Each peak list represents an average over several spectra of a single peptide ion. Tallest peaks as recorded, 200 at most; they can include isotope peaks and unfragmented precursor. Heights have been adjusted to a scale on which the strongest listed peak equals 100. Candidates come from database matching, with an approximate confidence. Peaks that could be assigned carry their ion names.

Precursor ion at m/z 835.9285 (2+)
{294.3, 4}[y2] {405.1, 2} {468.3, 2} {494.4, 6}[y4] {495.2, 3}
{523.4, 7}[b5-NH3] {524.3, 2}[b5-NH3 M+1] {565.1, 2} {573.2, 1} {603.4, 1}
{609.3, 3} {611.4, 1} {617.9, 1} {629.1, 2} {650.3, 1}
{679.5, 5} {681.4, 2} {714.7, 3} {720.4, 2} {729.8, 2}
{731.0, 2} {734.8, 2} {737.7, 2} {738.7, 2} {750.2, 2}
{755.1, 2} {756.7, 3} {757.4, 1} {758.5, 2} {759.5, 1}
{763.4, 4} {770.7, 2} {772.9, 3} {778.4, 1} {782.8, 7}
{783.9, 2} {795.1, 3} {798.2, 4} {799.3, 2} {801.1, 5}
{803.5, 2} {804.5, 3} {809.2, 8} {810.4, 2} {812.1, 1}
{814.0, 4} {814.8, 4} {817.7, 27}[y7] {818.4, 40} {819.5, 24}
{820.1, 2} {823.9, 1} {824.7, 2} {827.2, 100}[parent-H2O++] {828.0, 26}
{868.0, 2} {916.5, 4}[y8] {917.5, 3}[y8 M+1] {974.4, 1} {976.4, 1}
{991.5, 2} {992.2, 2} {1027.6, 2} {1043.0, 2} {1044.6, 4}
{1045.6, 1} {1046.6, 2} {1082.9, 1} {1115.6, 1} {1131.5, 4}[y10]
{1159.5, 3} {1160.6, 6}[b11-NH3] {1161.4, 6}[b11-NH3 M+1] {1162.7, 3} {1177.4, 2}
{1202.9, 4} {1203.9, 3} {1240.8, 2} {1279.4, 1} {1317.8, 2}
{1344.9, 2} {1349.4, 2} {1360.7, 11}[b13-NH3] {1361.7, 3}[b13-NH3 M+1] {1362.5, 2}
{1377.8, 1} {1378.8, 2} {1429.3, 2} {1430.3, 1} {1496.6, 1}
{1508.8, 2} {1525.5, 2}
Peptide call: QILNASQVHADAEFK 0.99
Modifications: none | Share of listed intensity explained: 41% | Bonds covered: 5 of 14 | Residues whose order the peaks leave open: Q1-A5, S6-Q7, H9-D11, A12-E13, F14-K15

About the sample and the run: The sample is from Schizosaccharomyces pombe. The peptide ions were fragmented by CID. MS2 resolution: low (0.5 m/z tolerance).